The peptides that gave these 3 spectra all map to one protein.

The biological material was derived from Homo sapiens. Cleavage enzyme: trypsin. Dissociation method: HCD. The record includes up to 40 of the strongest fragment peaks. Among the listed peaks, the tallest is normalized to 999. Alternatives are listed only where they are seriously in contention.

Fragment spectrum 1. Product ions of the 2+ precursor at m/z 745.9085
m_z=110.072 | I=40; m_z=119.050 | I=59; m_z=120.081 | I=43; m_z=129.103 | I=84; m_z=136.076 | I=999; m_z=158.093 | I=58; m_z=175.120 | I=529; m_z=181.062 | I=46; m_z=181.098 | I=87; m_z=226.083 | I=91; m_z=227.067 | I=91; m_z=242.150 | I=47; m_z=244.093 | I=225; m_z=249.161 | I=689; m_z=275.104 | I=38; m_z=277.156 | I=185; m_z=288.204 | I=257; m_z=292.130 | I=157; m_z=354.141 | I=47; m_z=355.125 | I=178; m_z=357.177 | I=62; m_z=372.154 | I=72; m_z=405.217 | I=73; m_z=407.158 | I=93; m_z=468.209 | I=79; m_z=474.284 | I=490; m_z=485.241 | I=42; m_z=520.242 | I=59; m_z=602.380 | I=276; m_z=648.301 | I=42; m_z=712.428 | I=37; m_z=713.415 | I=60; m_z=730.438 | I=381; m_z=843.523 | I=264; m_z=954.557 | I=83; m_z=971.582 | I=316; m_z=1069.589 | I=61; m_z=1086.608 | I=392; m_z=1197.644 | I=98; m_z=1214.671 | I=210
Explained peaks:
m/z 175.12: y1 +R
m/z 288.20: y2 +I
m/z 474.28: y3 +W
m/z 602.38: y4 +K
m/z 730.44: y5 +Q
m/z 843.52: y6 +L
m/z 971.58: y7 +Q
m/z 1086.61: y8 +D
m/z 1214.67: y9 +Q
m/z 277.16: b2 +LY
m/z 405.22: b3 +Q
m/z 520.24: b4 +D
m/z 648.30: b5 +Q
m/z 158.09: y1-17
m/z 713.42: y5-17
m/z 954.56: y7-17
m/z 1069.59: y8-17
m/z 1197.64: y9-17
m/z 249.16: a2
m/z 242.15: internal QL
m/z 244.09: internal QD
m/z 292.13: internal YQ
m/z 357.18: internal DQL
m/z 372.15: internal QDQ
m/z 407.16: internal YQD
m/z 136.08: imm. Y
Match: LYQDQLQKWIR
Assignment confidence: almost certain

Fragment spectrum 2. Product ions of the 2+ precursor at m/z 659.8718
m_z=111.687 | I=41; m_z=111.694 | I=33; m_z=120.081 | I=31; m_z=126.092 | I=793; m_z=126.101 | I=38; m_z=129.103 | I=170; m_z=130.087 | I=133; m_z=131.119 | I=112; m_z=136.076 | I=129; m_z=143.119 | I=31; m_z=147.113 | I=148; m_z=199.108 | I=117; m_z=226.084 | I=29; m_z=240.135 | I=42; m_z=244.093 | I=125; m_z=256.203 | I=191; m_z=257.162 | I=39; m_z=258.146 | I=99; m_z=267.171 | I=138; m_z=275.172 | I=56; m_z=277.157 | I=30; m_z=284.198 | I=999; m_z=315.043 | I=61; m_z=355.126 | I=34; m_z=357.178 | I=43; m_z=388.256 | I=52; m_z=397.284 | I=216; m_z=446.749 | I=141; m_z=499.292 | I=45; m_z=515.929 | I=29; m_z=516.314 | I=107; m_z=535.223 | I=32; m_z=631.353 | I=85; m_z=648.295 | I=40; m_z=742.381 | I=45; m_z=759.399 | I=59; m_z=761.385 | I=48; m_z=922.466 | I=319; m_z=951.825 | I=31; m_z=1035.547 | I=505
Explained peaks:
m/z 147.11: y1 +K
m/z 275.17: y2 +Q
m/z 388.26: y3 +L
m/z 516.31: y4 +Q
m/z 631.35: y5 +D
m/z 759.40: y6 +Q
m/z 922.47: y7 +Y
m/z 1035.55: y8 +L
m/z 284.20: b2 +(ac)-IK
m/z 397.28: b3 +L
m/z 129.10: y1-18
m/z 130.09: y1-17
m/z 257.16: y2-18
m/z 258.15: y2-17
m/z 499.29: y4-17
m/z 742.38: y6-17
m/z 267.17: b2-17
m/z 256.20: a2
m/z 244.09: internal QD
m/z 277.16: internal LY
m/z 357.18: internal DQL
m/z 136.08: imm. Y
Match: (ac)-IKLYQDQLQK
Assignment confidence: almost certain

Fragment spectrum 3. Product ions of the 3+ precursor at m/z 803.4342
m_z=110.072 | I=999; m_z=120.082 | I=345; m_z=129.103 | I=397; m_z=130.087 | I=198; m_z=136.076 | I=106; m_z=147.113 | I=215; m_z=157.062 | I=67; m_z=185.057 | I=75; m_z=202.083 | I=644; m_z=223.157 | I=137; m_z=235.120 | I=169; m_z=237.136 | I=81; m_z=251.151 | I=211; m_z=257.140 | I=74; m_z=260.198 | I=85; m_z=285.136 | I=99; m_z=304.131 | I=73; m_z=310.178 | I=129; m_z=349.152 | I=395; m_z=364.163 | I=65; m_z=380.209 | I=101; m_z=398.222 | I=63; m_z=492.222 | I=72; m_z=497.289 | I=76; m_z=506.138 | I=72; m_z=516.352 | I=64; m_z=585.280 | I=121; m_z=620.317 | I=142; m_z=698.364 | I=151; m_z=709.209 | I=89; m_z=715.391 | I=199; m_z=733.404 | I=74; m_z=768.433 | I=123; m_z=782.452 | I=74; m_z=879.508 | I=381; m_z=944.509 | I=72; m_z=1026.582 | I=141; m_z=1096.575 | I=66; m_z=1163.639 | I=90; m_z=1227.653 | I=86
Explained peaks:
m/z 147.11: y1 +K
m/z 260.20: y2 +I
m/z 516.35: y4 +QK
m/z 782.45: y6 +HE
m/z 879.51: y7 +P
m/z 1026.58: y8 +F
m/z 1163.64: y9 +H
m/z 202.08: b2 +SN
m/z 349.15: b3 +F
m/z 585.28: b5 +VH
m/z 698.36: b6 +L
m/z 944.51: b8 +FV
m/z 129.10: y1-18
m/z 130.09: y1-17
m/z 185.06: b2-17
m/z 1227.65: b11-18
m/z 223.16: internal HL-28
m/z 235.12: internal PH
m/z 237.14: internal VH
m/z 251.15: internal HL
m/z 257.14: internal HF-28
m/z 285.14: internal HF
m/z 364.16: internal PHE
m/z 398.22: internal HLF
m/z 492.22: internal PHEQ
m/z 497.29: internal FVHL
m/z 620.32: internal PHEQK
m/z 733.40: internal PHEQKI
m/z 110.07: imm. H
m/z 120.08: imm. F
Match: SNFVHLFVSTLHFPHEQKIK
Assignment confidence: almost certain

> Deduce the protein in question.
Torsin-1B (TOR1B, O14657).

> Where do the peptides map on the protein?
SNFVHLFVSTLHFPHEQKIK (133-152), IKLYQDQLQK (151-160), LYQDQLQKWIR (153-163).

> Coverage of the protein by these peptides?
They account for 31 of the protein's 336 residues (9%).